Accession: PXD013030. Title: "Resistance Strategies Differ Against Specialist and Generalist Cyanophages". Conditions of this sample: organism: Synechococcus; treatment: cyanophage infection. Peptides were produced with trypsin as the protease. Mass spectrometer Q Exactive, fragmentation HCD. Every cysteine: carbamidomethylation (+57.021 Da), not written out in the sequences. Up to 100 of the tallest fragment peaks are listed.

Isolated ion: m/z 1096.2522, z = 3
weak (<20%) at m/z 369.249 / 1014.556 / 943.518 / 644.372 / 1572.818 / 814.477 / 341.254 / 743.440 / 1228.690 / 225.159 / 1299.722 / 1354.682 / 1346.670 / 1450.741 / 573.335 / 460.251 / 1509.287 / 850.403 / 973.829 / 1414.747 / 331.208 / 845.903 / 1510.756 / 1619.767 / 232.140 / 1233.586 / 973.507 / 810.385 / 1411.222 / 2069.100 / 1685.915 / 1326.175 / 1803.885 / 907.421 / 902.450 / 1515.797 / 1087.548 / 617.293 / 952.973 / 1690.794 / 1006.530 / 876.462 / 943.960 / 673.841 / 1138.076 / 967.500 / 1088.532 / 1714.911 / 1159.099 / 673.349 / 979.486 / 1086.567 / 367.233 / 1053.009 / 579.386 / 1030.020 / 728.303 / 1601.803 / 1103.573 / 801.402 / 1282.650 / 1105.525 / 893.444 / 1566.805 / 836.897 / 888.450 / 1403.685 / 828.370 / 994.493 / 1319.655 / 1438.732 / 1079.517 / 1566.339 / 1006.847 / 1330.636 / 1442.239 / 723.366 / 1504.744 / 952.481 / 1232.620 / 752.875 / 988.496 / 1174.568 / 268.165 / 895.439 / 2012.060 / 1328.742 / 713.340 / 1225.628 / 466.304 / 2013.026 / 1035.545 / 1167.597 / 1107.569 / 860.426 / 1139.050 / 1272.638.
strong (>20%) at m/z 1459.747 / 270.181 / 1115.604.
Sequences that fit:
#1 GVIVPLGSTEQHGPTGAIGTDALTAEAVALEVGR	secure, 99%
Formula: C142H236N40O49
Calculated mass: 3285.7205 Da
Mass error: +4.3 ppm
Matched intensity: 74%
Bond coverage: 26 of 33
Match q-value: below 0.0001
Observed mass: 3285.735 Da
Residues whose order the peaks leave open: G1-I3, T9-E10, P14-A17, G33-R34
Annotated peaks: 232.140 y2 +GR; 331.208 y3 +V; 460.251 y4 +E; 573.335 y5 +L; 644.372 y6 +A; 743.440 y7 +V; 814.477 y8 +A; 943.518 y9 +E; 1014.556 y10 +A; 1115.604 y11 +T; 1228.690 y12 +L; 1299.722 y13 +A; 1414.747 y14 +D; 1515.797 y15 +T; 1572.818 y16 +G; 1685.915 y17 +I; 2012.060 y21; 1006.530 y21^2+; 2069.100 y22 +G; 1103.573 y23^2+ +H; 1167.597 y24^2+ +Q; 1282.650 y26^2+ +TE; 1326.175 y27^2+ +S; 1354.682 y28^2+ +G; 1411.222 y29^2+ +L; 1459.747 y30^2+ +P; 1509.287 y31^2+ +V; 270.181 b3 +GVI; 369.249 b4 +V; 466.304 b5 +P; 579.386 b6 +L; 1714.911 b18; 1030.020 b22^2+; 1086.567 b23^2+ +L; 1272.638 b27^2+; 1159.099 y24-17^2+; 1450.741 y30-18^2+; 341.254 a4; 268.165 int(PLG); 367.233 int(VPLG)